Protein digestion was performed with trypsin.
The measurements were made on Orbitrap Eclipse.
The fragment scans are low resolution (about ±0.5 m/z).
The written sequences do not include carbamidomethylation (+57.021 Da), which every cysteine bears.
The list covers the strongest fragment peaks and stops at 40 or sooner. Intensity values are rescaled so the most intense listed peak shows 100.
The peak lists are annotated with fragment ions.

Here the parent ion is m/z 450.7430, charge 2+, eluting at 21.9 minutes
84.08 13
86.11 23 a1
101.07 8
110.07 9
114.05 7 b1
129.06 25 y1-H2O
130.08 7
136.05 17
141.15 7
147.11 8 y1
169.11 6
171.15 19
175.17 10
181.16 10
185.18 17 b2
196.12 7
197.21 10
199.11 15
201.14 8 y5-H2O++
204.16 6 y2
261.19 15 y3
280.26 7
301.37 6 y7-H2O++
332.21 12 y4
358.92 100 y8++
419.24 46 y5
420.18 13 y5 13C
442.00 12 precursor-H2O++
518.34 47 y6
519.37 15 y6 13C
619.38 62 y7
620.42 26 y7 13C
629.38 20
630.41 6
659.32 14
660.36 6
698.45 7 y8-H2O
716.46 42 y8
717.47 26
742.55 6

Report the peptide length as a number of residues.
Peptide length = 10 residues.

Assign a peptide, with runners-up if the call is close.
1) (+42.01)-AAPTVSAGGK (prob. 99%)

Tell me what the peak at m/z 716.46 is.
Ion y8 is the peak at m/z 716.46: the last 8 residues (PTVSAGGK), charge 1+.

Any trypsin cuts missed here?
No site was missed.

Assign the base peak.
It is y8++ at m/z 358.92: the last 8 residues (PTVSAGGK), charge 2+.